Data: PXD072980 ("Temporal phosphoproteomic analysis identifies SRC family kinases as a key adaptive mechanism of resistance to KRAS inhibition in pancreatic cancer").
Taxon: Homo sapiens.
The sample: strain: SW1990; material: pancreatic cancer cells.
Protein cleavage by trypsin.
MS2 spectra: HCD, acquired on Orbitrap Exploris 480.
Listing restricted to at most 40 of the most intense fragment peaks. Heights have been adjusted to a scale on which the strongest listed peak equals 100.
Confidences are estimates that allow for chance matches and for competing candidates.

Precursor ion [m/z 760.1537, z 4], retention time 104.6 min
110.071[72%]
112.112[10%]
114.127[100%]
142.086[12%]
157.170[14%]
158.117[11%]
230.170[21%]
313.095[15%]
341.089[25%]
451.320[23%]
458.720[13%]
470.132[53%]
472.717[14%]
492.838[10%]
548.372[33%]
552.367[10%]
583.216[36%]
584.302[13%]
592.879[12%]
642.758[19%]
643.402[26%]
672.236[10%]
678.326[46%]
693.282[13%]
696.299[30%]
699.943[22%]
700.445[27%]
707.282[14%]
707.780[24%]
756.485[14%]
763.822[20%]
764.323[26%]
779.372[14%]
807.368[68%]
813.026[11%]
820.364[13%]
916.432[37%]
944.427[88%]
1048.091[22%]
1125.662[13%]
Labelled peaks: y(1)+ +K[+304.2071] 451.320 | y(3)++ +TK[+304.2071] 492.838 | y(5)++ +AE 592.879 | y(6)++ +T 643.402 | y(7)++ +L 699.943 | y(8)++ +L 756.485 | y(9)++ +L 813.026 | b(3)+ +[+304.2071]-EED 678.326 | b(4)+ +E 807.368 | b(5)+ +H 944.427 | b(5)++ 472.717 | b(7)++ +PY[+79.9663] 642.758 | b(8)++ +E 707.282 | b(9)++ +L 763.822 | b(10)++ +L 820.364 | a(4)+ 779.372 | a(5)+ 916.432 | internal PY[+79.9663]-CO 313.095 | internal PY[+79.9663] 341.089 | internal PY[+79.9663]E 470.132 | internal PY[+79.9663]EL 583.216 | internal PY[+79.9663]ELL 696.299 | imm. H 110.071 | y(7)++ iso1 700.445 | b(8)++ iso1 707.780 | b(9)++ iso1 764.323
Top candidate: [+304.2071]-EEDEHPY[+79.9663]ELLLTAETK[+304.2071]K[+304.2071] (0.98)
PTMs: a TMTpro tag on the N-terminus, phosphorylation on Y7, a TMTpro tag on K16 and a TMTpro tag on K17 | Bonds covered: 11 of 16 | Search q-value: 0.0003 | Species: Homo sapiens | Stretches of unproven order: E1-D3, P6-Y7, A13-E14, T15-K16